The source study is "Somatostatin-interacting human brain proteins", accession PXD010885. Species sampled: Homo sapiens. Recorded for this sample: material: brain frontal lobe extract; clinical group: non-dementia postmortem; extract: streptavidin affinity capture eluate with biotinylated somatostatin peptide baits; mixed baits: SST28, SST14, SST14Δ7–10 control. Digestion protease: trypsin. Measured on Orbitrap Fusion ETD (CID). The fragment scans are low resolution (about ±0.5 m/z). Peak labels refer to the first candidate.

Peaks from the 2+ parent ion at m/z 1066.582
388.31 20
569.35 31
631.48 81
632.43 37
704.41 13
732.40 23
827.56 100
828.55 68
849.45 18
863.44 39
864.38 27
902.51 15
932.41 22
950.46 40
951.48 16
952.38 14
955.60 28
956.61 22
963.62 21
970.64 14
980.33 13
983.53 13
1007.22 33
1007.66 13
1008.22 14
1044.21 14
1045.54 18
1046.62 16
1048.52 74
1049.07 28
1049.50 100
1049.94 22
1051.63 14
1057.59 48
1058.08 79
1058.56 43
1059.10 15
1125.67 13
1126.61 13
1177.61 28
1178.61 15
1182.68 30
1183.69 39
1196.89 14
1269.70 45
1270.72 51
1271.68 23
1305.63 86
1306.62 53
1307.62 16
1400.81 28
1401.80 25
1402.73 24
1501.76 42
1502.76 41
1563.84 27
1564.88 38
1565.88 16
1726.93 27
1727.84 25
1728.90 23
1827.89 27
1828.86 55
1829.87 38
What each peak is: 631.48 y(5); 827.56 y(7) +PV; 955.60 y(8) +Q; 1125.67 y(10) +GL; 1182.68 y(11) +G; 1269.70 y(12) +S; 1400.81 y(13) +M; 1563.84 y(14) +Y; 1726.93 y(15) +Y; 569.35 b(2) +(+304.21)-TY; 732.40 b(3) +Y; 863.44 b(4) +M; 950.46 b(5) +S; 1007.66 b(6) +G; 1177.61 b(8) +GL; 1305.63 b(9) +Q; 1402.73 b(10) +P; 1501.76 b(11) +V; 1051.63 y(9)-NH3; 932.41 b(5)-H2O; 704.41 a(3); 1057.59 prec-H2O++; 632.43 y(5) iso1; 828.55 y(7) iso1; 864.38 b(4) iso1; 951.48 b(5) iso1; 956.61 y(8) iso1; 1178.61 b(8) iso1; 1306.62 b(9) iso1; 1401.80 y(13) iso1; 1502.76 b(11) iso1; 1727.84 y(15) iso1
Sequence: (+304.21)-TYYMSGGLQPVPIVFR
Est. probability: 99%
Monoisotopic mass: 2131.1443 Da; Matched intensity: 55%; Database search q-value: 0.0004; Source protein: Pyruvate dehydrogenase E1 component subunit beta, mitochondrial (PDHB, P11177); Order not shown by the fragments: G7-L8, P12-R16